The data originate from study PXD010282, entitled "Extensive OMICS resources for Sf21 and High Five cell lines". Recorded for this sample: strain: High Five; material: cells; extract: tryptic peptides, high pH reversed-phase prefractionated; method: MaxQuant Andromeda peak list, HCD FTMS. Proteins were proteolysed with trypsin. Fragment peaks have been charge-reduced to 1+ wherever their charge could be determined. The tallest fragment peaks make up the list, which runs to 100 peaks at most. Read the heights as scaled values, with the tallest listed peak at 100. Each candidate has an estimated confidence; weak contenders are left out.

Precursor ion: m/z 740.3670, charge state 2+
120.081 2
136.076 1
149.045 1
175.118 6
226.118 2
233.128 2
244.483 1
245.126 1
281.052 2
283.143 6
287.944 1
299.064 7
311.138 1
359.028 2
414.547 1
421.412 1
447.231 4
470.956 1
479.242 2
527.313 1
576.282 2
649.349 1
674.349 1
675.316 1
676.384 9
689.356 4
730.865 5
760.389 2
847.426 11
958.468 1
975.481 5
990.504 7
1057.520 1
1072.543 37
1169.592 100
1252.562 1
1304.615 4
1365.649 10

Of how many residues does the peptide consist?
Number of residues: 13.

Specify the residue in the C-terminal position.
The residue is arginine (R).

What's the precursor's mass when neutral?
Mass (neutral) 1478.719 Da, computed as (m/z − 1.00728) × 2.

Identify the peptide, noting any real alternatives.
FYPPQSALEANSR - very high

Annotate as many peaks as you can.
  1169.592 y11
  1072.543 y10
  847.426 y8
  283.143 a2
  175.118 y1
  975.481 y9
  447.231 y4
  689.356 y6
  760.389 y7
  226.118 internal-PQ
  120.081 Imm-F
  576.282 y5
  479.242 y9-H2O^2+
  311.138 b2
  136.076 Imm-Y
  958.468 y9-NH3
  245.126 y2-NH3

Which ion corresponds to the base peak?
m/z 1169.592 is labelled y11, which refers to the last 11 residues (PPQSALEANSR), charge 1+.

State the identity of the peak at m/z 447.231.
Assignment for m/z 447.231: y4, i.e. the last 4 residues (ANSR), charge 1+.

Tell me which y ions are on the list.
y1, y4, y5, y6, y7, y8, y9, y10 and y11.

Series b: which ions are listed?
b2.